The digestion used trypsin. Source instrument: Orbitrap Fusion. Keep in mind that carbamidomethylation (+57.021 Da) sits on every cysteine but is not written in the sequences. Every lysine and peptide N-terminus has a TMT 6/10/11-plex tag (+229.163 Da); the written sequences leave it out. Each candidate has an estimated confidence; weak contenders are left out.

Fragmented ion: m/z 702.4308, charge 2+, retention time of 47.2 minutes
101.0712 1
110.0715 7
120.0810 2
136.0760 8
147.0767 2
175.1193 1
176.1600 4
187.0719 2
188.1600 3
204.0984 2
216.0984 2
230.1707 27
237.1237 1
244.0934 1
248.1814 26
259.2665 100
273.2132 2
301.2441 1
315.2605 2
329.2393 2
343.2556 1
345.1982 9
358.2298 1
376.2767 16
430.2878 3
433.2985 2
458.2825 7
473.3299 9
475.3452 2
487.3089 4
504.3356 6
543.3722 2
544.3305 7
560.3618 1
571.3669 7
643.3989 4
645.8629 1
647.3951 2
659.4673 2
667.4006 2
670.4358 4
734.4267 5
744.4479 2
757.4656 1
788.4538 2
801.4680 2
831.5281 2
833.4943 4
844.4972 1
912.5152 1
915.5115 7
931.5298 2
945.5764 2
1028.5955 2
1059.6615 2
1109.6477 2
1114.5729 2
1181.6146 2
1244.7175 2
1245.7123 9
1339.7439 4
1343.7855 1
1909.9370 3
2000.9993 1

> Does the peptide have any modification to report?
No, none to report.

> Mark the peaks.
230.1707 tag ion, 345.1982 b1+, 376.2767 y1+, 430.2878 a2+, 458.2825 b2+, 473.3299 y2+, 543.3722 a3+, 560.3618 y3+, 571.3669 b3+, 647.3951 y4+, 670.4358 b4+, 734.4267 y5+, 757.4656 b5+, 833.4943 y6+, 844.4972 b6+, 931.5298 b7+, 1059.6615 y8+

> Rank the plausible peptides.
DLIVSSSPK [0.99]
Further peaks fit a co-eluting peptide: VSQVTGNLTAGQ, charge 2, m/z 702.39; its peaks: 147.0767 y1+, 204.0984 y2+, 544.3305 b3+, 643.3989 b4+, 744.4479 b5+, 801.4680 b6+, 915.5115 b7+, 1028.5955 b8+